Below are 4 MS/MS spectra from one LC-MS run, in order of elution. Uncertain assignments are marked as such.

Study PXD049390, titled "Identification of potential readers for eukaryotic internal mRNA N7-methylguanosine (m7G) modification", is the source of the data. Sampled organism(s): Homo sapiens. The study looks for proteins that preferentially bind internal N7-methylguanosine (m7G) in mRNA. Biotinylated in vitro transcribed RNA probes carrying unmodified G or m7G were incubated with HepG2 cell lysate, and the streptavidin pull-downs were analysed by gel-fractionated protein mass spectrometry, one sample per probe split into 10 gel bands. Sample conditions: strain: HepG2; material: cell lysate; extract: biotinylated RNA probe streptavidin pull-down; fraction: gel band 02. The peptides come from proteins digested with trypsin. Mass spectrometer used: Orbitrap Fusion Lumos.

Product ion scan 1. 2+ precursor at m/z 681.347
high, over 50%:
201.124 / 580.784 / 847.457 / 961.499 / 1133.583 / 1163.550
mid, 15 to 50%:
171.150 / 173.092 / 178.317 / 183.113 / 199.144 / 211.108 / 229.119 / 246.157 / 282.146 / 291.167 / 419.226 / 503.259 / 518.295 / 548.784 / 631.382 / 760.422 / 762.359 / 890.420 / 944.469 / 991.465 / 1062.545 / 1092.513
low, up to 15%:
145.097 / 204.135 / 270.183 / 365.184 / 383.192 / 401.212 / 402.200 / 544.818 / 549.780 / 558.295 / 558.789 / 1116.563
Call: unassigned

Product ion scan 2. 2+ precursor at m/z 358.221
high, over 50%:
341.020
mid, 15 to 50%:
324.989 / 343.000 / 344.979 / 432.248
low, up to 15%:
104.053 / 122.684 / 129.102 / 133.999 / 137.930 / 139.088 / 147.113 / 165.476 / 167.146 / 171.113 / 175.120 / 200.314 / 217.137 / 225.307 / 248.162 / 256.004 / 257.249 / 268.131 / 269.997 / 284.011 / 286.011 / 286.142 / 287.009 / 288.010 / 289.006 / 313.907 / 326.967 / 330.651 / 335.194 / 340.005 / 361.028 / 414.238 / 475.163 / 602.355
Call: IGIPSTK
Confidence in the match: probable
Chemical formula: C32H58N8O10
Species: Homo sapiens
Identified fragments:
432.248,y4+
248.162,y2+
602.355,y6+
335.194,y3+
171.113,b2+
414.238,y4-H2O+
129.102,y1-H2O+
147.113,y1+

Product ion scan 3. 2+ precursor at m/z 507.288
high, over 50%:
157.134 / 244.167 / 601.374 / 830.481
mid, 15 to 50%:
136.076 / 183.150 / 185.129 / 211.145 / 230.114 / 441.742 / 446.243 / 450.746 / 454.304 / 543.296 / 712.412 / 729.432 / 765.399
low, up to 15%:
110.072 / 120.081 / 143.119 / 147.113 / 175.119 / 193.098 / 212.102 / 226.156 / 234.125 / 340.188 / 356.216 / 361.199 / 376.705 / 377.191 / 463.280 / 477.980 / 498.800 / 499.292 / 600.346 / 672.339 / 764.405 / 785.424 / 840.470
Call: unknown

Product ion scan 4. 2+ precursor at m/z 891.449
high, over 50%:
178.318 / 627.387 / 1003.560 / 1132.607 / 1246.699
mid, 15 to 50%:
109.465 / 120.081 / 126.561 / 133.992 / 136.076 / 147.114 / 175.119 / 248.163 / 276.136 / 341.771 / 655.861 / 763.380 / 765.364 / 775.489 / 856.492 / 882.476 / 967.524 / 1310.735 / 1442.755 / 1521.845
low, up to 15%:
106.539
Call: FQNM[+15.9949]LEFQTPELLR
Confidence in the match: probable
Chemical formula: C80H124N20O24S
Species: Homo sapiens
Identified fragments:
1132.607,y9+
1003.560,y8+
627.387,y5+
276.136,b2+
120.081,imm(F)
856.492,y7+
175.119,y1+